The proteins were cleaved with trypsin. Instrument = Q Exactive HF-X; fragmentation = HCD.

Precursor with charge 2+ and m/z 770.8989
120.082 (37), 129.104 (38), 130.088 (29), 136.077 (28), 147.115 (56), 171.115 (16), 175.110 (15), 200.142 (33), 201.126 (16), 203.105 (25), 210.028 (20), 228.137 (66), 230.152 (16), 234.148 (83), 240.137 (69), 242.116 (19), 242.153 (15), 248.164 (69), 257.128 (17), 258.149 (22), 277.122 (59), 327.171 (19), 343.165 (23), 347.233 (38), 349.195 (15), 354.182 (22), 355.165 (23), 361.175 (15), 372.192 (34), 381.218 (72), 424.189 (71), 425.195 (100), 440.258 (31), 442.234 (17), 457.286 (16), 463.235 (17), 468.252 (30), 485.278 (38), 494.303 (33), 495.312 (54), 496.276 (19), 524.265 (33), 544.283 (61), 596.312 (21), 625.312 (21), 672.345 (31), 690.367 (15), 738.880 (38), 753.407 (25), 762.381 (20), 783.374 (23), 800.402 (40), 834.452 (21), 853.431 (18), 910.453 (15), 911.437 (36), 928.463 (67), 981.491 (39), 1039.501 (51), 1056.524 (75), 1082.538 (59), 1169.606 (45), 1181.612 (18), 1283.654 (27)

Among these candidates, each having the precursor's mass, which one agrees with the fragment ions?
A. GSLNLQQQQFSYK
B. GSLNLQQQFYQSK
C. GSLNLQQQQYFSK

C (GSLNLQQQQYFSK). In terms of matched b and y ions, the counts are 11 for A, 11 for B and 13 for C.

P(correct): 0.99
Fragment matches: y2+ (234.148); y8+ (1056.524); y3+ (381.218); b3-H2O+ (240.137); y7+ (928.463); LN internal (228.137); y4+ (544.283); y1+ (147.115); y8-NH3+ (1039.501); y9+ (1169.606); y6+ (800.402); y1-H2O+ (129.104); b5+ (485.278); imm. F (120.082); y7-NH3+ (911.437); b4+ (372.192); LN-CO internal (200.142); y5+ (672.345); b5-NH3+ (468.252); y1-NH3+ (130.088); imm. Y (136.077); y10+ (1283.654); y6-NH3+ (783.374); b4-NH3+ (355.165); b3+ (258.149); b4-H2O+ (354.182); b6-NH3+ (596.312); precursor-NH3++ (762.381); QQ internal (257.128); SL internal (201.126); a3+ (230.152); a5+ (457.286); y7-H2O+ (910.453); LQ internal (242.153); y11-NH3++ (690.367)